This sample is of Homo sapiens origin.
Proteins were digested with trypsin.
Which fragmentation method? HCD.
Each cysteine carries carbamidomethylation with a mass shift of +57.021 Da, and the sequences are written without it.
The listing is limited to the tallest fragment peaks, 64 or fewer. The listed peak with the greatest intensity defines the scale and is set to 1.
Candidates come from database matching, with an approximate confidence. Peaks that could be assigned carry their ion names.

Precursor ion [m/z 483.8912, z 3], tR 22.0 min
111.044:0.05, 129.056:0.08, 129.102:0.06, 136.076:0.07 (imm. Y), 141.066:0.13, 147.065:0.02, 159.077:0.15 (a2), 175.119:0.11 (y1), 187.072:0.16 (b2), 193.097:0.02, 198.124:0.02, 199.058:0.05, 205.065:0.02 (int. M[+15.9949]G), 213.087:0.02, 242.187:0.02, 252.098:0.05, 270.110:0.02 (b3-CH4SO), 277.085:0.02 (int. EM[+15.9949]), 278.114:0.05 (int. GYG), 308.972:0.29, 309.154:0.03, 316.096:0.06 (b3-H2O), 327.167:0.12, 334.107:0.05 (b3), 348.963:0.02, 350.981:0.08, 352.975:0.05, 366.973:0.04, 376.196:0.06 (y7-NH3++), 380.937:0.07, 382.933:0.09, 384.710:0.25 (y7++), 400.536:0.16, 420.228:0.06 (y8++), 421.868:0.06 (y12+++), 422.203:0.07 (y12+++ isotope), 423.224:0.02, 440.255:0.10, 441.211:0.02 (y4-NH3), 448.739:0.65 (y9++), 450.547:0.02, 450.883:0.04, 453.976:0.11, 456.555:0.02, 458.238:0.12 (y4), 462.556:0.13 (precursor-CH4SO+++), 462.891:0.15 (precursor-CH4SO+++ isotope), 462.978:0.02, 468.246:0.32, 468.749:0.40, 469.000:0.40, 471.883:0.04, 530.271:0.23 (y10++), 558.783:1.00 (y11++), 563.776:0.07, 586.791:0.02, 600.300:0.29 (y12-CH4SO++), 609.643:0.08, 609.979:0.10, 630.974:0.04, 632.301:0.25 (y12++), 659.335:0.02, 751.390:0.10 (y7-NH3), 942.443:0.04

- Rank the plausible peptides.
  GEM[+15.9949]GYGAPGRPGER
Assignment confidence: almost certain